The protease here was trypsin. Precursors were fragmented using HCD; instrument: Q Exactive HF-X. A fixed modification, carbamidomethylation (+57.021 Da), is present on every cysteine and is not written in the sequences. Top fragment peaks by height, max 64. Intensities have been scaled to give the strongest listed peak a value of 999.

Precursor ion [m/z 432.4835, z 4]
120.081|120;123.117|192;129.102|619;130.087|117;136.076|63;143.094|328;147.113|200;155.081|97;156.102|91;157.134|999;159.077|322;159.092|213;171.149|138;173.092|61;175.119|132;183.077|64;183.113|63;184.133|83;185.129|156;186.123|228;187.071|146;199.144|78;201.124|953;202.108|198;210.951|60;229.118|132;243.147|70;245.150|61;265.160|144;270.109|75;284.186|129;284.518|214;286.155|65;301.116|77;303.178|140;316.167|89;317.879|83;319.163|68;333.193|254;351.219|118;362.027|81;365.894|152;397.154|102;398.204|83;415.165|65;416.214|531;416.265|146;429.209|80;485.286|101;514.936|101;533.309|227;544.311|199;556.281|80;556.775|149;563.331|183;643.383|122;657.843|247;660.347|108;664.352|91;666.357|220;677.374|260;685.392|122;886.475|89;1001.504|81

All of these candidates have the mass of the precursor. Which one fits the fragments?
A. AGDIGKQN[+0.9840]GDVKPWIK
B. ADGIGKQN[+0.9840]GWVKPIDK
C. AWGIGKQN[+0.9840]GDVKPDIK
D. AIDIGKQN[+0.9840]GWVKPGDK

Candidate D.

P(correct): 95%
Fragment ions:
ion	m/z
y(1)-H2O	129.102
y(1)-NH3	130.087
y(1)	147.113
a(2)	157.134
immonium W	159.092
b(2)	185.129
internal-PGD	270.109
internal-QN[+0.9840]G	301.116
y(3)	319.163
y(4)-H2O	398.204
y(4)	416.214
internal-GKQN[+0.9840]	429.209
y(14)^3	514.936
y(5)	544.311
y(10)-H2O^2	556.281
y(10)-NH3^2	556.775
y(6)	643.383
y(12)^2	657.843
y(8)	886.475
y(9)	1001.504